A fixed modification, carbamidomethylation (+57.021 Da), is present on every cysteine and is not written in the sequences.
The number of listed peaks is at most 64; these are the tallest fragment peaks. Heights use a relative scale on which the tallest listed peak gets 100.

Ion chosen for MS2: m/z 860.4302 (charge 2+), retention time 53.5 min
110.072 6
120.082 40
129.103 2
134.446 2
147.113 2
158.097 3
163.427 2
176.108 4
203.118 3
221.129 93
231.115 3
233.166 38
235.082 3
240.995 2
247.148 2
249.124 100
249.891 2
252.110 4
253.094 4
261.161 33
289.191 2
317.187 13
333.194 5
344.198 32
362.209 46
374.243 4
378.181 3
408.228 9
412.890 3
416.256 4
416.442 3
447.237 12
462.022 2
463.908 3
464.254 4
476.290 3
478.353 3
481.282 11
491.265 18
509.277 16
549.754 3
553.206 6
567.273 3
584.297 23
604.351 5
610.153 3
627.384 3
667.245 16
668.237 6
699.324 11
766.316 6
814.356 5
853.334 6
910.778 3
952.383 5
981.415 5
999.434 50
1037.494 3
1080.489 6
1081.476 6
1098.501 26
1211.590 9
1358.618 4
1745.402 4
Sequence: TFLFLVGQDDHNWK, probability 0.99
Monoisotopic mass: 1718.8417 Da; Precursor error: +2.4 ppm; Explained intensity: 83%; Backbone bonds with an ion: 11 of 13; Measured neutral mass: 1718.846 Da; Residues whose order the peaks leave open: T1-F2, G7-Q8
Assignments:
147.113 y_1
333.194 y_2
447.237 y_3
584.297 y_4
699.324 y_5
814.356 y_6
999.434 y_8
1098.501 y_9
549.754 y_9++
1211.590 y_10
249.124 b_2
362.209 b_3
509.277 b_4
129.103 y_1-H2O
567.273 y_4-NH3
981.415 y_8-H2O
1080.489 y_9-H2O
1081.476 y_9-NH3
231.115 b_2-H2O
344.198 b_3-H2O
491.265 b_4-H2O
604.351 b_5-H2O
221.129 a_2
481.282 a_4
233.166 int(FL-CO)
252.110 int(HN)
253.094 int(DH)
261.161 int(FL)
374.243 int(LFL)
408.228 int(FLF)
110.072 Imm-H
120.082 Imm-F

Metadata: The material is from Homo sapiens. Peptide fragmentation: HCD.